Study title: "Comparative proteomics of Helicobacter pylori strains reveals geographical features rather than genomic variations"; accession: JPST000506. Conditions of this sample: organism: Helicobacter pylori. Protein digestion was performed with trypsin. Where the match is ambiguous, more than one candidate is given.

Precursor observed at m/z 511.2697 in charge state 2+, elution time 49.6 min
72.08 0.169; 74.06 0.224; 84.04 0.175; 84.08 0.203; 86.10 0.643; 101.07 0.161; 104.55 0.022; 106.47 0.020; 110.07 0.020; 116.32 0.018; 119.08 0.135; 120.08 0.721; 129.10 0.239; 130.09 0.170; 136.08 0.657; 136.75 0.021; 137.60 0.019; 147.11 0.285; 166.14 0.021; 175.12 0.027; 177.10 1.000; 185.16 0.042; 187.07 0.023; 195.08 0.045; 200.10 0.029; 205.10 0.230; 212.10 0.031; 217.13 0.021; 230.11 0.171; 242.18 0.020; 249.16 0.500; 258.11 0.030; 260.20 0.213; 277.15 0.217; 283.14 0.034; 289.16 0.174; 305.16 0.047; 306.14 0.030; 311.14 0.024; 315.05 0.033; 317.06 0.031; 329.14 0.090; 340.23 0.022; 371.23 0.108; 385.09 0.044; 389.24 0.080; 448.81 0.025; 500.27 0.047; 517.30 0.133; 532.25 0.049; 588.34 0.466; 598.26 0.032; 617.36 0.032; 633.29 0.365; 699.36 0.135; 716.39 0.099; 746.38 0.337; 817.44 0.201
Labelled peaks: 147.11 is y1 +K; 260.20 is y2 +L; 389.24 is y3 +E; 517.30 is y4 +Q; 588.34 is y5 +A; 716.39 is y6 +Q; 817.44 is y7 +T; 205.10 is b2 +GF; 306.14 is b3 +T; 633.29 is b6 +QAQ; 129.10 is y1-H2O; 130.09 is y1-NH3; 242.18 is y2-H2O; 371.23 is y3-H2O; 500.27 is y4-NH3; 699.36 is y6-NH3; 177.10 is a2; 200.10 is internal QA; 212.10 is internal TQ-H2O; 230.11 is internal TQ; 258.11 is internal QE; 311.14 is internal AQE-H2O; 329.14 is internal AQE; 74.06 is imm. T; 84.04 is imm. E-H2O; 84.08 is imm. K-NH3; 86.10 is imm. L/I; 101.07 is imm. Q; 120.08 is imm. F
Candidate: GFTQAQELK [99%]
PTMs: none | Monoisotopic mass: 1020.5240 Da | Precursor mass error: +0.8 ppm